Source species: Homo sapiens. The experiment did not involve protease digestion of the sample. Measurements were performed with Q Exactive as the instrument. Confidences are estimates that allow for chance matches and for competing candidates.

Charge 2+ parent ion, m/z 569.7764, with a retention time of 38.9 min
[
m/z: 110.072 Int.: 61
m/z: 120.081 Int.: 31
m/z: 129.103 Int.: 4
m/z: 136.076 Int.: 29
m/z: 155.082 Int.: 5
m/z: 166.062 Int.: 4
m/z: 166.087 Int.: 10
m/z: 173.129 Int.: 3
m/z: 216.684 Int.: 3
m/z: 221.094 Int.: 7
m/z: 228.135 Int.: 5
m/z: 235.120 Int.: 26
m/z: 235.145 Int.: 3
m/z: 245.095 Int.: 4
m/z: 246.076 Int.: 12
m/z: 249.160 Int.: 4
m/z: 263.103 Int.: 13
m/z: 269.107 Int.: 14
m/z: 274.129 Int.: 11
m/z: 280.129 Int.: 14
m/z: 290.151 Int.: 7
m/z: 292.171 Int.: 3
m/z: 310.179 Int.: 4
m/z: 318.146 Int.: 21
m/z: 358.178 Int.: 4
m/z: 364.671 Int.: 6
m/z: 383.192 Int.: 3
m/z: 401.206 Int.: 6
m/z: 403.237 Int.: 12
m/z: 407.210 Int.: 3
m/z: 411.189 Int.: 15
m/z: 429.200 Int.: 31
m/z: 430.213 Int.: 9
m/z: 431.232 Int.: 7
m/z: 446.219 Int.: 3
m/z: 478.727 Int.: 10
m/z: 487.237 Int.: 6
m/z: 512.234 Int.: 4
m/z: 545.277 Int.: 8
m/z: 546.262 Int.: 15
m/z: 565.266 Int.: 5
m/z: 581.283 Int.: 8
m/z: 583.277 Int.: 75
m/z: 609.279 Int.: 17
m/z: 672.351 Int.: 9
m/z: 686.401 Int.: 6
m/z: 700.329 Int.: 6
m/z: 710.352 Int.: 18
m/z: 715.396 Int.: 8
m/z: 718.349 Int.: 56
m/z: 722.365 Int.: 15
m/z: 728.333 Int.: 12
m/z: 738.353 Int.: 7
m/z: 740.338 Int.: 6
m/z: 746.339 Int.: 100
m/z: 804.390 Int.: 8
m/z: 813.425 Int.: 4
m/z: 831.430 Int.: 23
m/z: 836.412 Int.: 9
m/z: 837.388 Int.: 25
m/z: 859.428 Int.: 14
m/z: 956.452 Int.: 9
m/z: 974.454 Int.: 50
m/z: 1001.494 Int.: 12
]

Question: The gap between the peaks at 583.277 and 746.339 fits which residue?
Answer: The separation is 163.062, consistent with tyrosine (Y) at residue mass 163.063.

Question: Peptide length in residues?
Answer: Residue count: 10.

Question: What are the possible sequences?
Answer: HPGHPGYINF
Confidence: very strong

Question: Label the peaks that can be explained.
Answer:
* 166.087 = y1
* 280.129 = y2
* 710.352 = y6
* 1001.494 = y9
* 235.120 = b2
* 429.200 = b4
* 583.277 = b6
* 746.339 = b7
* 859.428 = b8
* 430.213 = b8(2+)
* 487.237 = b9(2+)
* 263.103 = y2-NH3
* 274.129 = b3-H2O
* 411.189 = b4-H2O
* 565.266 = b6-H2O
* 728.333 = b7-H2O
* 364.671 = b7-H2O(2+)
* 478.727 = b9-NH3(2+)
* 401.206 = a4
* 718.349 = a7
* 831.430 = a8
* 155.082 = int PG
* 221.094 = int GY
* 228.135 = int IN
* 318.146 = int PGY
* 431.232 = int PGYI
* 446.219 = int PGHPG
* 545.277 = int PGYIN
* 609.279 = int PGHPGY
* 110.072 = imm H
* 120.081 = imm F
* 136.076 = imm Y

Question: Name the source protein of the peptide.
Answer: Amelogenin, X isoform (AMELX, Q99217), residues 22 to 31; the same sequence is also encoded elsewhere (other genes: 1).

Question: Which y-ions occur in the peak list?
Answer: y1, y2, y6 and y9.